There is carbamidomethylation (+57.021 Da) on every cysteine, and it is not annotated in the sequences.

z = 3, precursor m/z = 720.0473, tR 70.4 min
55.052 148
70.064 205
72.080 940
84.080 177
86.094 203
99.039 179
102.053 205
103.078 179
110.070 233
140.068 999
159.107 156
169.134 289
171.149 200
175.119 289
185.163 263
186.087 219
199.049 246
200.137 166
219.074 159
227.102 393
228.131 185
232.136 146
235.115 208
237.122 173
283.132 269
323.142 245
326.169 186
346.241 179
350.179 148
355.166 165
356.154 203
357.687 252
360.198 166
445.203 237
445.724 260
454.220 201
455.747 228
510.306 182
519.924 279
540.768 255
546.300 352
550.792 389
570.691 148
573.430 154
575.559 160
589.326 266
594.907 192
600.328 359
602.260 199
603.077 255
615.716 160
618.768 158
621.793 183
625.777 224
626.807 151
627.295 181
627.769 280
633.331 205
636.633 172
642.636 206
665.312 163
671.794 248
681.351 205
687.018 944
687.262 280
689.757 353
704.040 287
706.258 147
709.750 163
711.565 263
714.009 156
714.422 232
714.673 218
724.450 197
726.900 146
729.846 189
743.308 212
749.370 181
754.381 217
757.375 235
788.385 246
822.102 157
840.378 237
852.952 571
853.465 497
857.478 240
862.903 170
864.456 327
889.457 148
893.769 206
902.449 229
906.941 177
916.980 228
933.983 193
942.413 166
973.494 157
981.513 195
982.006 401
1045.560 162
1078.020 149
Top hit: VPEGAPIIGEHVANIDLGSGGR (fairly high)
Chemical formula: C93H152N28O31
Bonds covered: 8 of 21
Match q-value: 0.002
From protein: Potassium transporter Trk (trkA, I3R612)
Stretches of unproven order: V1-P2, G4-A5, P6-H11, A13-D16, L17-G20
Peak assignments:
175.119	y1+
232.136	y2+
546.300	y6+
852.952	y17++
916.980	y19++
981.513	y20++
326.169	b3+
550.792	b11++
600.328	b12++
757.375	y8-NH3+
169.134	a2+
70.064	imm P
72.080	imm V
86.094	imm L/I
110.070	imm H
982.006	y20++ iso1

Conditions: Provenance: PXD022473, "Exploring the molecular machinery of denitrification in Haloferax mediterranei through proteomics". Sampled organism(s): Haloferax mediterranei ATCC 33500. The study characterises the membrane proteome of the haloarchaeon Haloferax mediterranei grown anaerobically with nitrate (denitrifying conditions). Membranes were solubilised with Triton X-100 into micelles, which were enriched for denitrification enzymes by two anion-exchange chromatography steps, and the crude extract and eluates were analysed by LC-MS/MS. Protease for the digest: trypsin. Fragmentation | CID.